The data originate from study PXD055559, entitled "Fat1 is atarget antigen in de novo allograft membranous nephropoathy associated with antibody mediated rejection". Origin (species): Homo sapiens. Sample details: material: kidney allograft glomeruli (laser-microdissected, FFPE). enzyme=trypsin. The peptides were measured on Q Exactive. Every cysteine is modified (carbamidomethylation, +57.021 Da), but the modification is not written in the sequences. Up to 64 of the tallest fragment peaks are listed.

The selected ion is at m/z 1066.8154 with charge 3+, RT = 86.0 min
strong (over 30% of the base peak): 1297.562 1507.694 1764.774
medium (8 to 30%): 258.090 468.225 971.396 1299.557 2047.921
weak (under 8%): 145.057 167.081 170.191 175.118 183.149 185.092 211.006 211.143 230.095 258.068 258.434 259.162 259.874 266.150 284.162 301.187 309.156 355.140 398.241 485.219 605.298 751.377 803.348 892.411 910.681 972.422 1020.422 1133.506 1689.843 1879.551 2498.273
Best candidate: SGSM[Oxidation]LISEACVPSVPCPLPTQGGFSSCSGGR
Match probability: 90%
PTMs: oxidation on M4
Chemical formula: C131H212N38O47S4
Theoretical neutral mass: 3197.4250 Da
Error: -0.2 ppm
Explained intensity: 84%
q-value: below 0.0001
Source protein: Keratin, type II cuticular Hb4 (KRT84, Q9NSB2)
Protein positions: 553-583
Protein's organism: Homo sapiens
Order taken from the database: S1-I6, S7-A9, C10-V11, P12-V14, P15-C16, P17-L18, P19-Q21, G22-G30
Annotation: 175.12 y1, 971.40 y10, 1297.56 y13, 1507.69 y15, 1764.77 y17, 2047.92 y20, 605.30 b6, 892.41 b9, 803.35 b8-H2O, 1133.51 b11-H2O, 167.08 int(PS-H2O), 183.15 int(PL-CO), 185.09 int(PS), 211.14 int(PL), 230.10 int(PC-CO), 258.09 int(PC), 266.15 int(VPS-H2O), 284.16 int(VPS), 355.14 int(PCP), 468.23 int(PCPL)